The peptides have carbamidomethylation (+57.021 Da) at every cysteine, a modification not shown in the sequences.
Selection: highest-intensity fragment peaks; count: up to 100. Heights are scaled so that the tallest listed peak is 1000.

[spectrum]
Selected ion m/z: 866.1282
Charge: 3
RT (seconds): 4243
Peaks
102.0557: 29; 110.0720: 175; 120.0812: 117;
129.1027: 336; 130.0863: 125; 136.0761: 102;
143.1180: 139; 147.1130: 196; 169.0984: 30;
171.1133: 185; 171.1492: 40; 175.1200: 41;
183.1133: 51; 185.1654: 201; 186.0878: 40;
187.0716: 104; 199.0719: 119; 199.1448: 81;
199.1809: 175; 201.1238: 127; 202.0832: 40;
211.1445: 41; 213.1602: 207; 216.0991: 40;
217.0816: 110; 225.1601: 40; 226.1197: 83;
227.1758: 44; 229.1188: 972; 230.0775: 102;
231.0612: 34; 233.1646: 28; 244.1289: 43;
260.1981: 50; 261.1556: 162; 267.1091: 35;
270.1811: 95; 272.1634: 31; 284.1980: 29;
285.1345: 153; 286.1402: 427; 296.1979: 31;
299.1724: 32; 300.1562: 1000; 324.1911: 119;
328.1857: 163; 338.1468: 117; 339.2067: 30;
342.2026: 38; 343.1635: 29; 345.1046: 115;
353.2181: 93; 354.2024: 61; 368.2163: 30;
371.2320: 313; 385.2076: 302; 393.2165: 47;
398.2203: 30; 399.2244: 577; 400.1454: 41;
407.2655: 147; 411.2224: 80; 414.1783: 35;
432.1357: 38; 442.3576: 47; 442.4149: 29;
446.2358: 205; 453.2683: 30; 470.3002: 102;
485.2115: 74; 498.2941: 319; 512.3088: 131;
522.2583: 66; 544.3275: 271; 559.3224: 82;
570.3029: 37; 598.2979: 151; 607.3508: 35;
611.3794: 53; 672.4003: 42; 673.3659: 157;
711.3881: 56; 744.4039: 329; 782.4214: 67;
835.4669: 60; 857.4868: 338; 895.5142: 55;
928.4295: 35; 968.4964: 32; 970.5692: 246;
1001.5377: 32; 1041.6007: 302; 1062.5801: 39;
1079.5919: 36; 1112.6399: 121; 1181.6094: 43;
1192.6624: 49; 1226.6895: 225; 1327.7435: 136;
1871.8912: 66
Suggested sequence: LDAVVIIGGDDSNTNAALLAEHFIK (very strong, 99%)
Precursor error: +3.2 ppm | Share of listed intensity explained: 79% | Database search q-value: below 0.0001 | From protein: Pyrophosphate--fructose 6-phosphate 1-phosphotransferase (pfp, A0A0B7GS32) | Protein positions: 166-190 | Observed mass: 2595.363 Da
Ion assignments:
102.0557,Imm-E
110.0720,Imm-H
120.0812,Imm-F
129.1027,y1-H2O
130.0863,y1-NH3
143.1180,int. AV-CO
147.1130,y1
171.1133,int. AV
171.1492,int. VV-CO
185.1654,int. VI-CO
186.0878,int. NA
187.0716,int. DA
199.1448,int. VV
199.1809,int. II-CO
201.1238,a2
202.0832,int. SN
213.1602,int. VI
216.0991,int. NT
227.1758,int. II
229.1188,b2
230.0775,int. GGD
231.0612,int. DD
260.1981,y2
267.1091,int. EH
270.1811,int. AVV
272.1634,a3
284.1980,int. IIG
285.1345,int. HF
286.1402,int. DAV
300.1562,b3
328.1857,y5-H2O²⁺
338.1468,int. AEH
343.1635,int. IGGD
345.1046,int. GGDD
371.2320,a4
385.2076,int. DAVV
398.2203,int. HFI
399.2244,b4
407.2655,y3
414.1783,int. EHF
432.1357,int. DDSN
470.3002,a5
485.2115,int. AEHF
498.2941,b5
512.3088,y9-H2O²⁺
544.3275,y4
611.3794,b6
673.3659,y5
744.4039,y6
857.4868,y7
928.4295,y18-NH3²⁺
970.5692,y8
1041.6007,y9
1112.6399,y10
1226.6895,y11
1327.7435,y12

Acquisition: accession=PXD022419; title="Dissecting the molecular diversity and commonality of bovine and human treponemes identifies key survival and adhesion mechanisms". Conditions of this sample: material: cell pellet. The protease here was trypsin. Instrument of acquisition: Q Exactive.